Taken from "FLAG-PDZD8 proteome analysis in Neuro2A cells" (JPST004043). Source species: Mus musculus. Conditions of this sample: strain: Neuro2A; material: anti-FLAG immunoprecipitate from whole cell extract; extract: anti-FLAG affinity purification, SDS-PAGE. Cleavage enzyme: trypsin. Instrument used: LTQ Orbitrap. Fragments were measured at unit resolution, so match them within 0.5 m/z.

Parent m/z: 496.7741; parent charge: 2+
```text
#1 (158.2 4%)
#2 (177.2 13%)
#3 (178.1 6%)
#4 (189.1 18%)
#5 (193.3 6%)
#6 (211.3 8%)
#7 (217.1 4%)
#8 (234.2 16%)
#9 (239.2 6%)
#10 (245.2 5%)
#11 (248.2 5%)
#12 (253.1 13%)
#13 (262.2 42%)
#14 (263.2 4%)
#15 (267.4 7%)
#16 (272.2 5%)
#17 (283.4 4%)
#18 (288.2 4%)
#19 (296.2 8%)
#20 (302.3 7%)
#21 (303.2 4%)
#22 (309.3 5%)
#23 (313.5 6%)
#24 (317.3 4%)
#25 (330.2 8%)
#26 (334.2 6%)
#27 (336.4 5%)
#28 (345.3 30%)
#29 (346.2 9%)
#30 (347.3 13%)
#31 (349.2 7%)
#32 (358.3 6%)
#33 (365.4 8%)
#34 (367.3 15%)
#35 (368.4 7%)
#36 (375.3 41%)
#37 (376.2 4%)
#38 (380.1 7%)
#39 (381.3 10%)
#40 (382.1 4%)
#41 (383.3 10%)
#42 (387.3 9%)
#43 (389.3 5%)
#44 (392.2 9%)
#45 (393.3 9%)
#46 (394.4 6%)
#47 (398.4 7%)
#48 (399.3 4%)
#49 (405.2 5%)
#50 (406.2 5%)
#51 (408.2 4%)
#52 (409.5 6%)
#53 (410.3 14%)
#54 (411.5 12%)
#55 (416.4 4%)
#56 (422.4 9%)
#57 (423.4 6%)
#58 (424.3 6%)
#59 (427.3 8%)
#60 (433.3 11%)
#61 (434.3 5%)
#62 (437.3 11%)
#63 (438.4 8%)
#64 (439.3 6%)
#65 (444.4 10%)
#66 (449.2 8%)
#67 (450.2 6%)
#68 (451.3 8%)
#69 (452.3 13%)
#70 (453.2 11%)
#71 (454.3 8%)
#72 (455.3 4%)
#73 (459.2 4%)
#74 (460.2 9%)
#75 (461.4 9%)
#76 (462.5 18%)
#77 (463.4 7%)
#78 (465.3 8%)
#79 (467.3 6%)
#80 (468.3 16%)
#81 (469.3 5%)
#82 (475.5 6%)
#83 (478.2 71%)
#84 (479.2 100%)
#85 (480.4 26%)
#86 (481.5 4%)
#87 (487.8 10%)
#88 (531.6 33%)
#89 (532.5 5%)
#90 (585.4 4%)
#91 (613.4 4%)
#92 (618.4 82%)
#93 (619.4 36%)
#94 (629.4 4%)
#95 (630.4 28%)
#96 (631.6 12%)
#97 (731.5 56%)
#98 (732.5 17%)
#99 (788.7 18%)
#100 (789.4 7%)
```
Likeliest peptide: (cam)-FGISSVPTK
Conf.: 80%
Precursor neutral mass: 991.534 Da
Matched peaks: 177.2 (a1), 234.2 (a2), 248.2 (y2), 262.2 (b2), 345.3 (y3), 347.3 (a3), 375.3 (b3), 376.2 (b3 isotope), 444.4 (y4 or b4-H2O), 462.5 (b4), 463.4 (b4 isotope), 487.8 (prec-H2O 2+), 531.6 (y5), 532.5 (y5 isotope), 618.4 (y6), 619.4 (y6 isotope), 630.4 (b6-H2O), 731.5 (y7), 732.5 (y7 isotope), 788.7 (y8)